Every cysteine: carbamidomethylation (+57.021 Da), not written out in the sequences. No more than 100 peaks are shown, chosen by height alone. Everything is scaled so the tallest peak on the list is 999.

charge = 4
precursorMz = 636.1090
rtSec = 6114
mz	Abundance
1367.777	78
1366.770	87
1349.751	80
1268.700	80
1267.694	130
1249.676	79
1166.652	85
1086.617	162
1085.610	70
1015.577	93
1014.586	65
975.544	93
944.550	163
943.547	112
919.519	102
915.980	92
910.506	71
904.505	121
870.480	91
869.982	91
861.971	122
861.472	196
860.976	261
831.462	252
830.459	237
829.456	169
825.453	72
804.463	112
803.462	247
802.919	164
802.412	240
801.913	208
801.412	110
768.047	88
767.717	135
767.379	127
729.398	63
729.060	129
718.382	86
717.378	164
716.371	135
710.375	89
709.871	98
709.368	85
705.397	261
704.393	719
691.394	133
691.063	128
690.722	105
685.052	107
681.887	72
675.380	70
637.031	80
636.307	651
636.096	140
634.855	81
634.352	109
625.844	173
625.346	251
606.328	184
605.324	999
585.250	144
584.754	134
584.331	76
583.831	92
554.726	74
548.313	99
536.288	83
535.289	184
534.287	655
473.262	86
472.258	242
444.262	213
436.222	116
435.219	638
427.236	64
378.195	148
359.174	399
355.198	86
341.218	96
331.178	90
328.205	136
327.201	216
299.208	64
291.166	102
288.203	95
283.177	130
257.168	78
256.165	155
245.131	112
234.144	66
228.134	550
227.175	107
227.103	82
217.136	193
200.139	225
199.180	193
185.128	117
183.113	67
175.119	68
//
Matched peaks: y2 +SK = 234.144 | y3 +G = 291.166 | y4 +S = 378.195 | y5 +G = 435.219 | y6 +V = 534.287 | y7 +A = 605.324 | y8 +V = 704.393 | y9 +V = 803.462 | y10 +T = 904.505 | y11 +A = 975.544 | y21(3+) = 690.722 | b3 +GGI = 228.134 | b4 +M = 359.174 | b5 +L = 472.258 | b17(2+) = 869.982 | b18(2+) +V = 919.519 | b17-H2O(2+) = 860.976 | b18-H2O(2+) = 910.506 | a3 = 200.139 | a4 = 331.178 | a5 = 444.262 | internal IM-CO = 217.136 | internal PE = 227.103 | internal IM = 245.131 | internal VAVG = 327.201 | internal VLQ = 341.218 | internal PEK = 355.198 | y5 13C = 436.222 | b5 13C = 473.262 | y6 13C = 535.289 | y6 13C2 = 536.288 | y7 13C = 606.328 | y8 13C = 705.397 | y9 13C = 804.463 | b17-H2O(2+) 13C = 861.472 | b17-H2O(2+) 13C2 = 861.971 | b17(2+) 13C = 870.480
Possible sequences:
* GGIMLPEKSQGKVLQATVVAVGSGSK | 0.99
Monoisotopic mass: 2540.3996 Da
Error: +2.9 ppm
Share of listed intensity explained: 51%
Residues whose order the peaks leave open: G1-I3, P6-Q15, S25-K26

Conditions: Species listed for the study: Homo sapiens and Mus musculus. Peptides were produced with trypsin as the protease. Which instrument? Q Exactive.